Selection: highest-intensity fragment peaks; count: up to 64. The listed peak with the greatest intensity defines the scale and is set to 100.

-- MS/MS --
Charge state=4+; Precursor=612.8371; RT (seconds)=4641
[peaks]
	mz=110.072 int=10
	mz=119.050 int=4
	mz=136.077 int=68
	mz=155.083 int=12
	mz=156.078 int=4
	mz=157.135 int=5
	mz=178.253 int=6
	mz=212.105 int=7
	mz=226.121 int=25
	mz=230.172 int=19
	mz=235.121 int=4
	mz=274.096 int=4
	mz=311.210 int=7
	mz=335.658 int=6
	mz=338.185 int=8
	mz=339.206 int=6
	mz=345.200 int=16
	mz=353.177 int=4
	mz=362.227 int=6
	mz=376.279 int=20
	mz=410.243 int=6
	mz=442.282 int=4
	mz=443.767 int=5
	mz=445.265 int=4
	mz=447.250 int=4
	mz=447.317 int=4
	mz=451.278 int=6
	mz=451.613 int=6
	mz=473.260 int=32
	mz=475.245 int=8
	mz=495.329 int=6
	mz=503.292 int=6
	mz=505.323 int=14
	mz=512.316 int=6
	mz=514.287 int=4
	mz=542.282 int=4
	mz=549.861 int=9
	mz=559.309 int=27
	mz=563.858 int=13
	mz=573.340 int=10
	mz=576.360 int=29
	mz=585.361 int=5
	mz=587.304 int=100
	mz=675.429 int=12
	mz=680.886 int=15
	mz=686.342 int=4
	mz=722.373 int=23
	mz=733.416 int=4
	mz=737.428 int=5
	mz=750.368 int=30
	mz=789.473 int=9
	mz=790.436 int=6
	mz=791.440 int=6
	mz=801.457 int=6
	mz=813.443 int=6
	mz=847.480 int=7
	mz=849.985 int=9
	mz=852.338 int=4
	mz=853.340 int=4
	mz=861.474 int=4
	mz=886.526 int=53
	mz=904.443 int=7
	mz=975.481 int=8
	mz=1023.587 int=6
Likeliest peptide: [TMT6plex]-DQNYPGAIAIH[Oxidation]HPNVAEK[TMT6plex] (confidence 65%); else [TMT6plex]-DQNYPGAIAIHH[Oxidation]PNVAEK[TMT6plex] (confidence 5%)
The doubt is over which residue is modified.
Neutral mass: 2447.319 Da
Fragment matches for the leading candidate:
| m/z | ion |
|---|---|
| 376.279 | y1 |
| 505.323 | y2 |
| 576.360 | y3 |
| 675.429 | y4 |
| 789.473 | y5 |
| 886.526 | y6 |
| 443.767 | y6^2 |
| 1023.587 | y7 |
| 680.886 | y10^2 |
| 737.428 | y11^2 |
| 801.457 | y13^2 |
| 849.985 | y14^2 |
| 345.200 | b1 |
| 473.260 | b2 |
| 587.304 | b3 |
| 750.368 | b4 |
| 904.443 | b6 |
| 975.481 | b7 |
| 503.292 | y7-18^2 |
| 445.265 | a2 |
| 559.309 | a3 |
| 722.373 | a4 |
| 155.083 | internal PG |
| 212.105 | internal PN |
| 226.121 | internal PGA |
| 235.121 | internal HP |
| 338.185 | internal AIH[Oxidation] |
| 339.206 | internal PGAI |
| 410.243 | internal PGAIA |
| 475.245 | internal AIH[Oxidation]H |
| 110.072 | immonium H |
| 136.077 | immonium Y |
| 230.172 | cleaved tag |

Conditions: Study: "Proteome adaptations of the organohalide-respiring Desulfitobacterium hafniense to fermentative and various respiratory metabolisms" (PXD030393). The material is from Desulfitobacterium hafniense DCB-2. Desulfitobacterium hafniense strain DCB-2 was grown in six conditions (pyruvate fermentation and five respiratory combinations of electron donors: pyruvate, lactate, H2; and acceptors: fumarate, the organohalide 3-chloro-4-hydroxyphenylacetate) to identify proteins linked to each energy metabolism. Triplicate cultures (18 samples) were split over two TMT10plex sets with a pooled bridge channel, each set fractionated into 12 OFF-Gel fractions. The sample: strain: DCB-2; material: cells; extract: OFF-Gel peptide fraction; fraction: 04. Proteolytic enzyme: trypsin. Spectra were acquired by HCD fragmentation; the instrument was Orbitrap Fusion Lumos.